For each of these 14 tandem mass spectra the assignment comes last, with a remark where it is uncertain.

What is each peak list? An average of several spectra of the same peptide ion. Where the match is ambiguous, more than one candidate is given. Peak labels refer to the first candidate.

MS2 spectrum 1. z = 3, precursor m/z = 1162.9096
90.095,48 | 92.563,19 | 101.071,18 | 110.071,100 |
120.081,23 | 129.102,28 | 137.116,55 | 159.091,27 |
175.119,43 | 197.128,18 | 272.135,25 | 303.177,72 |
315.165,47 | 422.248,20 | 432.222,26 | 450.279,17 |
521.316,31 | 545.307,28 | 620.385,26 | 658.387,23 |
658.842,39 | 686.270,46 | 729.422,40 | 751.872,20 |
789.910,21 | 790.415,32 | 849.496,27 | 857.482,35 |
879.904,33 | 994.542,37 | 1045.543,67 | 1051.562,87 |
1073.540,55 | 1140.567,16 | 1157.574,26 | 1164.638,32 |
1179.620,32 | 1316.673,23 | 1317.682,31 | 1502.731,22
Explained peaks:
Q immonium	101.07
H immonium	110.07
y1	175.12
internal VP	197.13
b2	272.14
y2	303.18
y3	432.22
y4	545.31
y5	658.39
y11 2+	658.84
y6	729.42
y13 2+	751.87
y7	857.48
b18 2+	879.90
y8	994.54
a10	1045.54
y9	1051.56
b10	1073.54
y10	1179.62
y11	1316.67
y11 isotope	1317.68
y13	1502.73
Likeliest peptide: RDIGKGMESVPSGGGSQDIIADHQGHQAIIEQR, probable, 90%
Modifications: none
Intensity explained: 62%

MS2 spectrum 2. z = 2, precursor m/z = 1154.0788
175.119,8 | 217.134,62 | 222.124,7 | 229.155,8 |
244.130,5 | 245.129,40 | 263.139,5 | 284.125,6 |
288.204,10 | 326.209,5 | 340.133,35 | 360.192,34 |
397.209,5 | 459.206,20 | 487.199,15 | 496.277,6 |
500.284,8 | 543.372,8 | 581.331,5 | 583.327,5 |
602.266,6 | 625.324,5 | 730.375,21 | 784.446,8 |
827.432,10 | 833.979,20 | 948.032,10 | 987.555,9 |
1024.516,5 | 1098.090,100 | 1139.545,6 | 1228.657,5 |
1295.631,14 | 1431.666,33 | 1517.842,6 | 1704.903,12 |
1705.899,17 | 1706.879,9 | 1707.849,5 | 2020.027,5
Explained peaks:
y7	730.38
y9	1024.52
y10	1139.55
y12	1295.63
Likeliest peptide: QLETLAEQVGVDFFPSDVGQK, uncertain, 60%; or another sequence or form, uncertain, 40%

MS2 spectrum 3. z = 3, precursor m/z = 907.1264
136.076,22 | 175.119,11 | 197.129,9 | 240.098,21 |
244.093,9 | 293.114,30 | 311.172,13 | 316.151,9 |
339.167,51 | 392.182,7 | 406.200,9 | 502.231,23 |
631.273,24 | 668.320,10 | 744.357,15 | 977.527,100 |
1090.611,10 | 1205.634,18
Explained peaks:
Y immonium	136.08
y1	175.12
internal PV	197.13
b2	240.10
internal DQ	244.09
internal YE	293.11
a3	311.17
internal SEV	316.15
b3	339.17
internal VYE	392.18
internal YEL	406.20
b4	502.23
b5	631.27
y5	668.32
b6	744.36
y8	977.53
y9	1090.61
y10	1205.63
Likeliest peptide: Q[-17.0265]QVYELSEVVDQLDIPVLC[+57.0215]YGLR, probable, 90%
Modifications: cyclisation to pyroglutamate on Q1 and carbamidomethylation on C19
Intensity explained: 100%

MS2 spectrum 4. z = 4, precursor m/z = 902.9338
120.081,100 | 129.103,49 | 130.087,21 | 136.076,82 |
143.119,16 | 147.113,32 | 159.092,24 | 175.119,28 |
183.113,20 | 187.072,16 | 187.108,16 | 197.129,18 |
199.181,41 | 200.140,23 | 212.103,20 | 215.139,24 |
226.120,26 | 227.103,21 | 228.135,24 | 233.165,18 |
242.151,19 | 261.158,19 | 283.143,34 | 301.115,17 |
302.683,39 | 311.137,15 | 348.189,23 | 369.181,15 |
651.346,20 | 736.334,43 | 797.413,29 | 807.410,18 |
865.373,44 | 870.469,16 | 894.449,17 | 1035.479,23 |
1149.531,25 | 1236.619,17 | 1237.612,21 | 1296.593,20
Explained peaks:
F immonium	120.08
y1-H2O	129.10
y1-NH3	130.09
y1	147.11
internal EG	187.07
internal TI-H2O	197.13
a2	200.14
internal TI	215.14
b2	228.14
internal LQ	242.15
y2	261.16
y3	348.19
b6-NH3	651.35
y7	736.33
b7	797.41
y8	865.37
y10	1035.48
y11	1149.53
b11-NH3	1236.62
b11-NH3 isotope	1237.61
y12	1296.59
Likeliest peptide: QVNVNLELQQSSQNQVDSSTIFNGIEGAEMSNK, probable, 90%
Modifications: none
Intensity explained: 56%

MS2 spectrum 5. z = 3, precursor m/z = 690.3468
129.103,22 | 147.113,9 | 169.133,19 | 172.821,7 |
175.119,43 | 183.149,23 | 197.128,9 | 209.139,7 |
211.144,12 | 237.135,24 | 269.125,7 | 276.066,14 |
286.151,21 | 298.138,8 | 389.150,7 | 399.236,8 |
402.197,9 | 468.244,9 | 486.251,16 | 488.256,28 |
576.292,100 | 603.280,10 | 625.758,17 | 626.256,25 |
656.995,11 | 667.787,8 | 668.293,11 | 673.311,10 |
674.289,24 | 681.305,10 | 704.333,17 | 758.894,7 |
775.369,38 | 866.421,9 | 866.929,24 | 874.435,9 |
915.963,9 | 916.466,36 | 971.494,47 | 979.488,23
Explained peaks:
y1	175.12
a2	183.15
b2	211.14
y2-NH3	286.15
b5-H2O	468.24
b5	486.25
y4	488.26
y5	603.28
y6	704.33
y7	775.37
y8	874.44
y9	971.49
b10-H2O	979.49
Likeliest peptide: PISSTPTQGQTPVATDGQQR, probable, 90%
Modifications: none
Intensity explained: 40%

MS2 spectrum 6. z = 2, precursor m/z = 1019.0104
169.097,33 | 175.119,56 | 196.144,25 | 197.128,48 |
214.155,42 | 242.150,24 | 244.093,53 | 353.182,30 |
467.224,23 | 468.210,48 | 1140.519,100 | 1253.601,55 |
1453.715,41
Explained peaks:
y1	175.12
a2	214.16
b2	242.15
internal GAD	244.09
b4-NH3	353.18
b5-H2O	467.22
b5-NH3	468.21
y10	1140.52
y11	1253.60
y13	1453.72
Likeliest peptide: QIGADVSLIGEEESSIYAR, probable, 90%
Modifications: none
Intensity explained: 82%

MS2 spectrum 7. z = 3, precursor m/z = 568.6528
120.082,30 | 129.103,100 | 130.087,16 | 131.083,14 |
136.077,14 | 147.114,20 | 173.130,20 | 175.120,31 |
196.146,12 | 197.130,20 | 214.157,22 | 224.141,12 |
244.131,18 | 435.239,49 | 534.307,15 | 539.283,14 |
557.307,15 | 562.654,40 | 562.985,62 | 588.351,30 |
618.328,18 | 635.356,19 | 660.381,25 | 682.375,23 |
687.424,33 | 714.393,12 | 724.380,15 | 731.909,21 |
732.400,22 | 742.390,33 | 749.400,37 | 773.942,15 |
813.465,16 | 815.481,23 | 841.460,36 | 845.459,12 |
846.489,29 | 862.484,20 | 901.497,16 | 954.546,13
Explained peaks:
F immonium	120.08
y1-H2O	129.10
y1-NH3	130.09
y1	147.11
a2	214.16
b2-H2O	224.14
y2-H2O	244.13
prec-H2O 3+	562.65
prec-NH3 3+	562.99
y5	588.35
y11 2+	618.33
y12 2+	682.38
y6	687.42
b6-NH3	714.39
y13 2+	731.91
y13 2+ isotope	732.40
y7	815.48
Likeliest peptide: QLVKDFSAQVLRGDK, secure, 99%
Modifications: none
Intensity explained: 51%

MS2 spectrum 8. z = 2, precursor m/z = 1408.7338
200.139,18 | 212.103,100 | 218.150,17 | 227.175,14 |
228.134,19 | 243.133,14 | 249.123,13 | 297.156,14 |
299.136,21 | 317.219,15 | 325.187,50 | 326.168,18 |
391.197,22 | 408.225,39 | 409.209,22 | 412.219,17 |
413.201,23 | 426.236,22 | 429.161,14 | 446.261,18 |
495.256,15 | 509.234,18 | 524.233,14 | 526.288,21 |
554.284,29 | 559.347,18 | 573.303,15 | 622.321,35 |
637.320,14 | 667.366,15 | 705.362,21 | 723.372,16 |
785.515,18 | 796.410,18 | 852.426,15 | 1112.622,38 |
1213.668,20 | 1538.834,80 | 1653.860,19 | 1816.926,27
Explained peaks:
a2	200.14
internal PN	212.10
y2	218.15
internal LL	227.18
b2	228.13
internal LE	243.13
internal TF	249.12
b3-H2O	297.16
internal SPN	299.14
y3	317.22
internal PNL	325.19
internal PDI	326.17
b4	412.22
internal PNLT	426.24
internal TPDD	429.16
y4	446.26
b5-NH3	509.23
internal PDDLL	554.28
y5	559.35
internal PNLTF	573.30
b6-NH3	622.32
internal PDDLLL	667.37
b7-NH3	723.37
y7	785.52
y10	1112.62
y11	1213.67
y14	1538.83
y15	1653.86
y16	1816.93
Likeliest peptide: QVSPNLTFIYDPDITPDDLLLEVAK, secure, 99%
Modifications: none
Intensity explained: 77%

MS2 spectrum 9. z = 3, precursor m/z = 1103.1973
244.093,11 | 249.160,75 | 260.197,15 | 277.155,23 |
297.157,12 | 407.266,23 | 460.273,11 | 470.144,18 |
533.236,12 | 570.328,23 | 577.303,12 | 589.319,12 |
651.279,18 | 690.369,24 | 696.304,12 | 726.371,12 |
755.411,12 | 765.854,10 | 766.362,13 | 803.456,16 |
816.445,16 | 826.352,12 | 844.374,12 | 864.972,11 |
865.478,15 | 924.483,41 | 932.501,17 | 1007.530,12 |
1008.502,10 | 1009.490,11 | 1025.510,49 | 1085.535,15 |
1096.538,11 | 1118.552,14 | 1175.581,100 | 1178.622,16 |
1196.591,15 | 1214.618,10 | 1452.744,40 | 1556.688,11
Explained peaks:
internal GGE	244.09
y2	260.20
y4	460.27
y5	589.32
y6	690.37
y13 2+	726.37
y7	803.46
y8	932.50
y10	1118.55
y11	1175.58
Likeliest peptide: Q[-17.0265]NLIESAAEASEELMEKYLGGEELTEAEIK, probable, 90%
Modifications: cyclisation to pyroglutamate on Q1
Intensity explained: 29%

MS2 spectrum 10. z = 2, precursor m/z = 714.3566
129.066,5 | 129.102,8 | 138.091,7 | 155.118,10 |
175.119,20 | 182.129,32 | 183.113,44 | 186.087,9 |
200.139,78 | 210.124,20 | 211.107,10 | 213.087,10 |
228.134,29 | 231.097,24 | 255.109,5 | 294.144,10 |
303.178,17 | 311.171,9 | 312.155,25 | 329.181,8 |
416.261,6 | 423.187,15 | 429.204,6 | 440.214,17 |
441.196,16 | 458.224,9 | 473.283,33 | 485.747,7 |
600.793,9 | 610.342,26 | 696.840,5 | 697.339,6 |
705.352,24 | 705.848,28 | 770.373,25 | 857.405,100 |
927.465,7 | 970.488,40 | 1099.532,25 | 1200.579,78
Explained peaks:
internal GA	129.07
y1	175.12
a2	200.14
b2-H2O	210.12
b2-NH3	211.11
internal TE-H2O	213.09
b2	228.13
internal TE	231.10
y3	303.18
b3-H2O	311.17
b3-NH3	312.16
b3	329.18
y4	416.26
y8 2+	429.20
b4-H2O	440.21
b4-NH3	441.20
b4	458.22
y5	473.28
y9 2+	485.75
y11 2+	600.79
y6	610.34
prec-H2O 2+	705.35
prec-NH3 2+	705.85
y7	770.37
y8	857.41
y9	970.49
y10	1099.53
y11	1200.58
Likeliest peptide: QVTEISC[+57.0215]HGLGAR, secure, 99%
Modifications: carbamidomethylation on C7
Intensity explained: 82%

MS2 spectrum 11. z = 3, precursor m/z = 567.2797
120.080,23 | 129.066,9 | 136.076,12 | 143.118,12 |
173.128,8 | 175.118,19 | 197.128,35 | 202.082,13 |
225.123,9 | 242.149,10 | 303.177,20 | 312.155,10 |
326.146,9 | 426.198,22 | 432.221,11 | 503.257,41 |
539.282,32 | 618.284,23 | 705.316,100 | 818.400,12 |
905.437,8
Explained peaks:
y1	175.12
a2	197.13
internal SN	202.08
b2	225.12
internal LQ	242.15
y2	303.18
b3	312.16
b4	426.20
y3	432.22
y4	503.26
b5	539.28
y5	618.28
y6	705.32
y7	818.40
y8	905.44
Likeliest peptide: Q[-17.0265]ISNLQQSISDAEQR, secure, 99%
Modifications: cyclisation to pyroglutamate on Q1
Intensity explained: 83%

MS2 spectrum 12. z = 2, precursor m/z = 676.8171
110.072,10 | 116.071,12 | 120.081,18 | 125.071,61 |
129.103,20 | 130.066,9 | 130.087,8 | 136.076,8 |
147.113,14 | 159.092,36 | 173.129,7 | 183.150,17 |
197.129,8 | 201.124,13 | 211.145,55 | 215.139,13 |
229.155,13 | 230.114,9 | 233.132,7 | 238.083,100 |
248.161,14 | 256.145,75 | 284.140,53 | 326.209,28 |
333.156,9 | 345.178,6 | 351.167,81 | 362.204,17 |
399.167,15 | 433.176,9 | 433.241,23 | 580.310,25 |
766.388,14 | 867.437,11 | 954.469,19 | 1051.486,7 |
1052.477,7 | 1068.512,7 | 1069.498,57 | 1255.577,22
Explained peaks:
F immonium	120.08
y1-H2O	129.10
y1-NH3	130.09
y1	147.11
W immonium	159.09
y2	248.16
a2	256.15
b2	284.14
internal FAN	333.16
y3-NH3	345.18
y3	362.20
b3	399.17
y4	433.24
y5	580.31
y6	766.39
y7	867.44
y8	954.47
y9-H2O	1051.49
y9-NH3	1052.48
y9	1069.50
y10	1255.58
Likeliest peptide: PWN[+0.9840]STWFANTK, secure, 99%
Modifications: deamidation on N3
Intensity explained: 50%

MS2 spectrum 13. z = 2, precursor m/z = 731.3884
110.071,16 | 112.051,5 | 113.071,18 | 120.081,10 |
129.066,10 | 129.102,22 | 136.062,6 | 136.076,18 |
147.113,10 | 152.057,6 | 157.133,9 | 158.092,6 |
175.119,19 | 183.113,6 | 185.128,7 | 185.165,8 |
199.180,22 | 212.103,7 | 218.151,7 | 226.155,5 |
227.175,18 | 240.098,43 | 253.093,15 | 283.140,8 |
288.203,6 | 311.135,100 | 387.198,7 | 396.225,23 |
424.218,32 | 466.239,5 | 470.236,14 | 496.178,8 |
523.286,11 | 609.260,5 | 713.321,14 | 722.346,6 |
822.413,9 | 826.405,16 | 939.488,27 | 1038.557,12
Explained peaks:
H immonium	110.07
y1-H2O	129.10
y1	147.11
internal AL-CO	157.13
internal AL	185.13
internal LI-CO	199.18
a2	212.10
y2	218.15
internal LI	227.18
b2	240.10
internal HD	253.09
a3	283.14
b3	311.14
a4	396.23
b4	424.22
y4	470.24
internal NEHD	496.18
b5	523.29
y6	713.32
y7	826.41
y8	939.49
y9	1038.56
Likeliest peptide: Q[-17.0265]QALVLINEHDAK, secure, 99%
Modifications: cyclisation to pyroglutamate on Q1
Intensity explained: 74%

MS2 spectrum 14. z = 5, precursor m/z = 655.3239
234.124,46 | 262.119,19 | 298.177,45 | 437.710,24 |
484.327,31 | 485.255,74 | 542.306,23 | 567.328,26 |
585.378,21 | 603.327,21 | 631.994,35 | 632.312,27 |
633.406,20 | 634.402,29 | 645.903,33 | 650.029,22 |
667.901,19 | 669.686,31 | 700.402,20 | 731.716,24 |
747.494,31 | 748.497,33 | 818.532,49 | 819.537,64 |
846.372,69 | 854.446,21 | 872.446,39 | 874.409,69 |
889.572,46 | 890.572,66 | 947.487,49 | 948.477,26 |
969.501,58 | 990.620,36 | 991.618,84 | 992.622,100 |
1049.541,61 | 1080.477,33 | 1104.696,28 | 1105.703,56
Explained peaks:
y8 2+	437.71
y17 3+	631.99
y18 3+	669.69
y19 3+	731.72
b7	846.37
y15 2+	854.45
y8	874.41
y17 2+	947.49
b9	1080.48
Likeliest peptide: QRPDAYDYAWLADALDRLHKPEEAAAMR, uncertain, 60%; or another sequence or form, uncertain, 40%

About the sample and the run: Sample from Escherichia coli. Fragment ions were generated by HCD.